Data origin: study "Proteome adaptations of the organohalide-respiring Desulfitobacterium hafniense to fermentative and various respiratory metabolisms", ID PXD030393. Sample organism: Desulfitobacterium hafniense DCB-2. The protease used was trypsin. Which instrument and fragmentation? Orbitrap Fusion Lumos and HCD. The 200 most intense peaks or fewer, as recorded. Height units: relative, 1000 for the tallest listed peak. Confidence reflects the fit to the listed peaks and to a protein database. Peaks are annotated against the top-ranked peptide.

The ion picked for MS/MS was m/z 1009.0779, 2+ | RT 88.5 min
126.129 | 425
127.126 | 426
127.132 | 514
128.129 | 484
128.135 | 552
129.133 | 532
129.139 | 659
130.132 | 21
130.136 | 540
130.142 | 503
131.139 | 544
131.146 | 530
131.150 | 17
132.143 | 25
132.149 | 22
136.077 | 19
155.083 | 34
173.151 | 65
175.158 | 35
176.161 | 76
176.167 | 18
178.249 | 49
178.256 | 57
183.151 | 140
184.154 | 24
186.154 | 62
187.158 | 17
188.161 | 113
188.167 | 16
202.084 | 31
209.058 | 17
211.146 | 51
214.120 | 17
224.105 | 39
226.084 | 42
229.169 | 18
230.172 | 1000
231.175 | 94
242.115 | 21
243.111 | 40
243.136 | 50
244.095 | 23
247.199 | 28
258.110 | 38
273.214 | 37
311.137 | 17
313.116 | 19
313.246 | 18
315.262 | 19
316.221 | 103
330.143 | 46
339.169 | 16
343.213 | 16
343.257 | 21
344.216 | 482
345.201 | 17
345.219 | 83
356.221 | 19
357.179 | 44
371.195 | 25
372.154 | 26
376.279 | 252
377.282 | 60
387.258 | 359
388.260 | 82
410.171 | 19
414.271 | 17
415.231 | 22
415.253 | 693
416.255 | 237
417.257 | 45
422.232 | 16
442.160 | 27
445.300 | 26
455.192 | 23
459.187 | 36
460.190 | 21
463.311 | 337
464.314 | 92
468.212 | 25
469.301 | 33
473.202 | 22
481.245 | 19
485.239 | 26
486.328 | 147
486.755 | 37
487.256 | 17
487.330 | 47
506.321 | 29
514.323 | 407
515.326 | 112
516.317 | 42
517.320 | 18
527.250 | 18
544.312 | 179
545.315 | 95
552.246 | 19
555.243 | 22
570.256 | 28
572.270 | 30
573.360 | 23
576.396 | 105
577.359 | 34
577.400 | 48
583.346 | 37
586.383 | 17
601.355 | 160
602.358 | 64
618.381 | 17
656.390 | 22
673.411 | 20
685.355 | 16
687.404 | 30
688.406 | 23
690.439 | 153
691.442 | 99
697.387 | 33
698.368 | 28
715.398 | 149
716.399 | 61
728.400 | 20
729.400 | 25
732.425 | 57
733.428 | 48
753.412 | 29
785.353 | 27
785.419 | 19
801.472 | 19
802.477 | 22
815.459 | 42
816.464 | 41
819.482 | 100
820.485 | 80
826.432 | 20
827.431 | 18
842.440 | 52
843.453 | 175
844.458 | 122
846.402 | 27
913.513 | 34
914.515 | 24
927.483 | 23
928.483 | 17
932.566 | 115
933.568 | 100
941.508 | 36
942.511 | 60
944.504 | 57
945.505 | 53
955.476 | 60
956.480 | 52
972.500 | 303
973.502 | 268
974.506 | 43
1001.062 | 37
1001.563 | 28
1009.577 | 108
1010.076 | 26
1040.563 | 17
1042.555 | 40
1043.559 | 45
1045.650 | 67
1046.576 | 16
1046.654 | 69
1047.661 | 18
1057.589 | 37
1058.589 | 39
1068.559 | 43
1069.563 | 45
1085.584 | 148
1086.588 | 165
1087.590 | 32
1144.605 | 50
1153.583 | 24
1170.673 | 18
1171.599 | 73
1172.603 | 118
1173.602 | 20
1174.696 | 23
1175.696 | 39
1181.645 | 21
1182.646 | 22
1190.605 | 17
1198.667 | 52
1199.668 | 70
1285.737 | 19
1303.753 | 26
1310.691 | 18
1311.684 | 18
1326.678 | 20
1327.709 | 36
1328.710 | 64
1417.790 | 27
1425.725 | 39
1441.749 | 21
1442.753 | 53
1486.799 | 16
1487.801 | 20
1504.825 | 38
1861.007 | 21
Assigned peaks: 376.279 (y1), 463.311 (y2), 576.396 (y3), 690.439 (y4), 819.482 (y5), 932.566 (y6), 1045.650 (y7), 1174.696 (y8), 344.216 (b1), 415.253 (b2), 514.323 (b3), 601.355 (b4), 715.398 (b5), 843.453 (b6), 972.500 (b7), 1085.584 (b8), 1198.667 (b9), 1327.709 (b10), 1441.749 (b11), 445.300 (y2-H2O), 673.411 (y4-NH3), 801.472 (y5-H2O), 1285.737 (y9-NH3), 1486.799 (y11-NH3), 583.346 (b4-H2O), 697.387 (b5-H2O), 698.368 (b5-NH3), 826.432 (b6-NH3), 955.476 (b7-NH3), 1068.559 (b8-NH3), 1181.645 (b9-NH3), 1310.691 (b10-NH3), 316.221 (a1), 387.258 (a2), 486.328 (a3), 573.360 (a4), 687.404 (a5), 815.459 (a6), 944.504 (a7), 1057.589 (a8), 1170.673 (a9), 202.084 (internal-SN), 226.084 (internal-EN-H2O), 243.111 (internal-NQ), 243.136 (internal-EL), 244.095 (internal-EN), 258.110 (internal-QE), 330.143 (internal-SNQ), 339.169 (internal-LEN-H2O), 356.221 (internal-ELL), 357.179 (internal-LEN), 371.195 (internal-QEL), 372.154 (internal-NQE), 459.187 (internal-SNQE), 485.239 (internal-NQEL), 230.172 (tag ion), 126.129 (reporter ion), 127.126 (reporter ion), 127.132 (reporter ion), 128.129 (reporter ion), 128.135 (reporter ion), 129.133 (reporter ion), 129.139 (reporter ion), 130.132 (reporter ion), 130.136 (reporter ion), 130.142 (reporter ion), 131.139 (reporter ion), 131.146 (reporter ion), 131.150 (reporter ion), 132.143 (reporter ion 13C), 132.149 (reporter ion 13C), 231.175 (tag ion 13C), 345.219 (b1 13C), 377.282 (y1 13C), 388.260 (a2 13C), 416.255 (b2 13C), 417.257 (b2 13C2), 460.190 (internal-SNQE 13C), 464.314 (y2 13C), 487.330 (a3 13C), 515.326 (b3 13C), 577.400 (y3 13C), 602.358 (b4 13C), 688.406 (a5 13C), 691.442 (y4 13C), 716.399 (b5 13C), 816.464 (a6 13C), 820.485 (y5 13C), 827.431 (b6-NH3 13C), 844.458 (b6 13C), 933.568 (y6 13C), 945.505 (a7 13C), 956.480 (b7-NH3 13C), 973.502 (b7 13C), 974.506 (b7 13C2), 1046.654 (y7 13C), 1047.661 (y7 13C2), 1058.589 (a8 13C), 1069.563 (b8-NH3 13C), 1086.588 (b8 13C), 1087.590 (b8 13C2), 1182.646 (b9-NH3 13C), 1199.668 (b9 13C), 1311.684 (b10-NH3 13C), 1487.801 (y11-NH3 13C)
Best match: [TMT6plex]-NAVSNQELLENISK[TMT6plex]
Probability: 99%
Lower-ranked matches: nothing close
PTMs: a TMT 6/10/11-plex tag on the N-terminus and a TMT 6/10/11-plex tag on K14 | Calculated monoisotopic mass: 2016.1257 Da | Error: +7.7 ppm | Bond coverage: 13 of 13 | Protein match: Methyl-accepting chemotaxis sensory transducer (Dhaf_2177, B8FSK0) | Residues: 358-371 | Organism: Desulfitobacterium hafniense